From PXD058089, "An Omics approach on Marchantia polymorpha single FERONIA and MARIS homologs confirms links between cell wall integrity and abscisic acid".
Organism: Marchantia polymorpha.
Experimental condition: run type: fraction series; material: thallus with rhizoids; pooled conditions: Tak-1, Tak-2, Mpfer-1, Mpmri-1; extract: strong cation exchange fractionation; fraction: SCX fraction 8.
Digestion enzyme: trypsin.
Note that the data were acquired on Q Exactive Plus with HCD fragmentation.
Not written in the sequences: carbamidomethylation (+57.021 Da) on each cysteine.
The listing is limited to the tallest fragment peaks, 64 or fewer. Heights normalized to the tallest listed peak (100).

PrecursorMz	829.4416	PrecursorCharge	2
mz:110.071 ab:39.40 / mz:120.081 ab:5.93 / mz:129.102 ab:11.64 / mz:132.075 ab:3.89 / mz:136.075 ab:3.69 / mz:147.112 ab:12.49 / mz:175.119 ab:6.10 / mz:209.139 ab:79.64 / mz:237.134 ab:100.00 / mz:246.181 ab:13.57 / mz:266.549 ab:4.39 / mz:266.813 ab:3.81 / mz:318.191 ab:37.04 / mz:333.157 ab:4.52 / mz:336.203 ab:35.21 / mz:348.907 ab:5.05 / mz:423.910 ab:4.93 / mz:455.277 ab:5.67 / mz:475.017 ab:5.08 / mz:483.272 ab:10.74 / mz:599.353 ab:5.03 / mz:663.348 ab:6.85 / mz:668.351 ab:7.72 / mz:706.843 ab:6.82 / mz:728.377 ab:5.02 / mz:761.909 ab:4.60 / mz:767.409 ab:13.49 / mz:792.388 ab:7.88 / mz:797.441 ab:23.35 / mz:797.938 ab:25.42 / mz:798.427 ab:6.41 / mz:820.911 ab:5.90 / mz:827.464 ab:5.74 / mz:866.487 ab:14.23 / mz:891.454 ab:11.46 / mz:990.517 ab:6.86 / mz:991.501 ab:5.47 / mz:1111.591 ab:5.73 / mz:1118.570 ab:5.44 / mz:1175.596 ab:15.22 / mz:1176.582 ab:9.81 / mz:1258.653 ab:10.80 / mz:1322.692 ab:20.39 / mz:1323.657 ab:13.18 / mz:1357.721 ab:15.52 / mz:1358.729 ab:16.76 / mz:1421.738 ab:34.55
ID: HVVFGQVVEGM(ox)NVVK [firm]
Calculated monoisotopic mass: 1656.8658 Da | Error: +1.7 ppm | Intensity explained: 81% | Species: Marchantia polymorpha | Stretches of unproven order: H1-V2, G10-V13
Peak identities:
237.13,b2
209.14,a2
110.07,Imm-H
318.19,b3-H2O
336.20,b3
1421.74,y13
797.94,parent-CH4SO²⁺ iso1
797.44,parent-CH4SO²⁺
1322.69,y12
1175.60,y11
866.49,b8
246.18,y2
767.41,b7
147.11,y1
129.10,y1-H2O
891.45,y8
483.27,b4
792.39,y7
668.35,b6
990.52,y9
663.35,y6
706.84,b13²⁺
120.08,Imm-F
820.91,parent-NH3²⁺
827.46,y8-CH4SO
455.28,a4
1118.57,y10
599.35,y6-CH4SO
333.16,int FGQ